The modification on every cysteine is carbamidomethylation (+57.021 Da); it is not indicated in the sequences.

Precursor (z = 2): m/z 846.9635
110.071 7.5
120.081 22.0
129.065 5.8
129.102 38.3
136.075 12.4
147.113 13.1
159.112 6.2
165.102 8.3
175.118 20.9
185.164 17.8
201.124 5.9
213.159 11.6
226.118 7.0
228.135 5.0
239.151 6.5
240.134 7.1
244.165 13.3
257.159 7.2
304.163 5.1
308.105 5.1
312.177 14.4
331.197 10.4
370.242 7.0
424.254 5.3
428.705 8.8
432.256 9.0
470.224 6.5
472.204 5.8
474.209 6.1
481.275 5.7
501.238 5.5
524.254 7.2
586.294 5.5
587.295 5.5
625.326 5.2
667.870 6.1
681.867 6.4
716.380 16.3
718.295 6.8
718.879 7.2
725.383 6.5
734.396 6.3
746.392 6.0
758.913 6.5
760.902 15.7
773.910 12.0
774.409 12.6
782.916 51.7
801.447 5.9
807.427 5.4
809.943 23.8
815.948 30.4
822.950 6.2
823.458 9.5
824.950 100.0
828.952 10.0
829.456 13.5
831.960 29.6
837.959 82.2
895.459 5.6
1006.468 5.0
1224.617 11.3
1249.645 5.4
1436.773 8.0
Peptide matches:
#1 KQIVTVEGGLSVISPK plus a calcium ion in place of two protons (+37.947 Da), site not determined (90%)
Peak annotations: 147.113 (y1); 244.165 (y2); 331.197 (y3); 1224.617 (y12); 1436.773 (y14); 718.879 (y14^2); 782.916 (y15^2); 257.159 (b2); 370.242 (b3); 1249.645 (b12); 625.326 (b12^2); 681.867 (b13^2); 725.383 (b14^2); 773.910 (b15^2); 129.102 (y1-H2O); 774.409 (y15-NH3^2); 239.151 (b2-H2O); 240.134 (b2-NH3); 716.380 (b14-H2O^2); 837.959 (prec-H2O^2); 228.135 (internal-GGL)

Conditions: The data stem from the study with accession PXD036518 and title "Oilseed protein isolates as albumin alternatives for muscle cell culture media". Sample details: organism: Glycine max; material: soybean protein isolate; extract: alkaline extraction, acid precipitation, soluble at pH 7.2, ultrafiltration 3 kDa. Digestion: trypsin. The fragmentation method was HCD, and the measurements were made on Orbitrap Exploris 480.